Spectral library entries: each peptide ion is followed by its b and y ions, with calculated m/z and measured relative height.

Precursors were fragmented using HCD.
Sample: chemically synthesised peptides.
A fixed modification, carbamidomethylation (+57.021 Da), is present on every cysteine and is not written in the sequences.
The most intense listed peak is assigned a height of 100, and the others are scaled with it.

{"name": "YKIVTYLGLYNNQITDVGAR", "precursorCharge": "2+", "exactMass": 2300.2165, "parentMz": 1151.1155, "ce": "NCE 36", "peakList": [[175.119, 21.0, "y1"], [292.166, 65.0, "b2"], [303.178, 29.0, "y3"], [402.246, 100.0, "y4"], [405.250, 47.0, "b3"], [504.318, 12.0, "b4"], [517.273, 10.0, "y5"], [605.366, 5.0, "b5"], [618.321, 12.0, "y6"], [859.463, 10.0, "y8"], [973.506, 6.0, "y9"], [1087.549, 23.0, "y10"], [1250.612, 13.0, "y11"], [1363.696, 8.0, "y12"], [1420.718, 41.0, "y13"], [1533.802, 16.0, "y14"], [1696.865, 6.0, "y15"], [1899.985, 6.0, "b16"]]}

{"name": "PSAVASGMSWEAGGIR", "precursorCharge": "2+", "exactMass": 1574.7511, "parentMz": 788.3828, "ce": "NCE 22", "peakList": [[175.119, 6.0, "y1"], [256.129, 21.0, "b3"], [355.198, 59.0, "b4"], [402.246, 7.0, "y4"], [426.235, 50.0, "b5"], [473.283, 24.0, "y5"], [513.267, 28.0, "b6"], [602.326, 11.0, "y6"], [696.340, 10.0, "y14++"], [701.329, 32.0, "b8"], [875.437, 43.0, "y8"], [1006.477, 12.0, "y9"], [1063.499, 52.0, "y10"], [1150.531, 70.0, "y11"], [1174.520, 9.0, "b12"], [1221.568, 100.0, "y12"]]}

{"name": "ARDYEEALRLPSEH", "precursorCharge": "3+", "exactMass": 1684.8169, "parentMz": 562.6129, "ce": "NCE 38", "peakList": [[156.077, 100.0, "y1"], [228.146, 4.0, "b2"], [285.119, 4.0, "y2"], [318.143, 1.0, "b5++"], [343.172, 8.0, "b3"], [372.151, 4.0, "y3"], [418.183, 1.0, "b7++"], [461.759, 4.0, "y8++"], [469.204, 8.0, "y4"], [506.236, 5.0, "b4"], [552.775, 22.0, "b9++"], [582.288, 4.0, "y5"], [609.317, 6.0, "b10++"], [635.278, 9.0, "b5"], [657.844, 3.0, "b11++"], [672.333, 1.0, "y11++"], [701.360, 13.0, "b12++"], [738.389, 2.0, "y6"], [764.321, 11.0, "b6"], [765.881, 37.0, "b13++"], [835.358, 8.0, "b7"], [851.473, 2.0, "y7"], [948.442, 3.0, "b8"], [1051.553, 2.0, "y9"]]}

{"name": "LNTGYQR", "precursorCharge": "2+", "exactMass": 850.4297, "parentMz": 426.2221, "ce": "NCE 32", "peakList": [[175.119, 12.0, "y1"], [228.134, 22.0, "b2"], [303.178, 9.0, "y2"], [466.241, 13.0, "y3"], [523.262, 41.0, "y4"], [624.310, 100.0, "y5"], [738.353, 56.0, "y6"]]}

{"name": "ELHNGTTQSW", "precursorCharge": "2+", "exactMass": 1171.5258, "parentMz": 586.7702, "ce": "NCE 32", "peakList": [[205.097, 100.0, "y1"], [243.134, 1.0, "b2"], [292.129, 100.0, "y2"], [380.193, 30.0, "b3"], [420.188, 2.0, "y3"], [441.209, 1.0, "b8++"], [484.725, 2.0, "b9++"], [494.236, 16.0, "b4"], [551.257, 12.0, "b5"], [652.305, 24.0, "b6"], [753.353, 17.0, "b7"], [881.411, 27.0, "b8"], [930.406, 1.0, "y8"], [968.443, 21.0, "b9"]]}

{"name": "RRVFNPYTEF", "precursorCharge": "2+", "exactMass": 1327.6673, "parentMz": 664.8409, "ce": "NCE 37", "peakList": [[166.086, 30.6, "y1"], [295.129, 4.1, "y2"], [313.210, 6.1, "b2"], [337.198, 55.1, "b5++"], [385.725, 100.0, "b6++"], [396.177, 4.1, "y3"], [412.278, 4.1, "b3"], [467.256, 59.2, "b7++"], [517.780, 22.4, "b8++"], [559.346, 12.2, "b4"], [582.301, 36.7, "b9++"], [673.389, 34.7, "b5"], [770.442, 8.2, "b6"], [933.505, 6.1, "b7"]]}

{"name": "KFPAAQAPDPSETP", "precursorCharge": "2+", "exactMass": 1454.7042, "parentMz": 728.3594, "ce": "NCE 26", "peakList": [[116.071, 98.0, "y1"], [217.118, 97.0, "y2"], [276.171, 26.0, "b2"], [346.161, 3.0, "y3"], [433.193, 1.0, "y4"], [444.261, 8.0, "b4"], [463.740, 3.0, "b9++"], [515.298, 12.0, "b5"], [530.246, 26.0, "y5"], [555.783, 9.0, "b11++"], [620.304, 41.0, "b12++"], [643.356, 31.0, "b6"], [645.273, 1.0, "y6"], [670.828, 100.0, "b13++"], [714.393, 54.0, "b7"], [742.325, 19.0, "y7"], [811.446, 4.0, "b8"], [813.362, 16.0, "y8"], [926.473, 87.0, "b9"], [941.421, 3.0, "y9"], [1012.458, 2.0, "y10"], [1023.526, 6.0, "b10"], [1083.495, 1.0, "y11"], [1110.558, 16.0, "b11"], [1180.548, 7.0, "y12"], [1239.600, 54.0, "b12"], [1340.648, 35.0, "b13"]]}